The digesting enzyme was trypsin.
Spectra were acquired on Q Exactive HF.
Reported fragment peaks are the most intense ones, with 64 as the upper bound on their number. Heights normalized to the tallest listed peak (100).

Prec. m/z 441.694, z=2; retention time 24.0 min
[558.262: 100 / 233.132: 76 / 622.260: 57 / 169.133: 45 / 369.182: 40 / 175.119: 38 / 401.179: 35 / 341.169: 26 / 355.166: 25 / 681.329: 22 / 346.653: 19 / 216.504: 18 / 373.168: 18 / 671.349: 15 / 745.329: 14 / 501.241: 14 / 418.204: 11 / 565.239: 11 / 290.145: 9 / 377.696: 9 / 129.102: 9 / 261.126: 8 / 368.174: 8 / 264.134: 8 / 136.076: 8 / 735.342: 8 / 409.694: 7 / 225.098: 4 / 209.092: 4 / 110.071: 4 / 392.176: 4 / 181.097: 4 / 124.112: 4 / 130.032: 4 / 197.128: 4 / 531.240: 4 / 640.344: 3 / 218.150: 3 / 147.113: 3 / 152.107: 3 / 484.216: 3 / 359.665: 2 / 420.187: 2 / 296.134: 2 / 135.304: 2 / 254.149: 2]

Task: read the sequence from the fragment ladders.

From precursor m/z 441.694 and charge 2+, the neutral mass comes to 881.373 Da.

Start at 19.018 (water plus a proton) and follow the y series from the C-terminus:
y1 175.119: +156.101 = R
y2 290.145: +115.026 = D
y3 418.204: +128.059 = Q
y4 565.239: +147.035 = M(+15.99)
y5 622.260: +57.021 = G
y6 735.342: +113.082 = L/I
From the last y ion up to MH+: 147.04 = M(+15.99)

The peptide comes out as M(+15.99)LGM(+15.99)QDR, calculated mass 881.374 Da. Note that the steps do not separate L from I.

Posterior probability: 99%
Fragment matches: 558.262 [y5-CH4SO+]; 233.132 [a2+]; 622.260 [y5+]; 175.119 [y1+]; 401.179 [y3-NH3+]; 671.349 [y6-CH4SO+]; 501.241 [y4-CH4SO+]; 418.204 [y3+]; 565.239 [y4+]; 290.145 [y2+]; 261.126 [b2+]; 368.174 [y6++]; 735.342 [y6+]; 409.694 [p-CH4SO++]; 197.128 [b2-CH4SO+]; 359.665 [y6-NH3++]; 254.149 [b3-CH4SO+]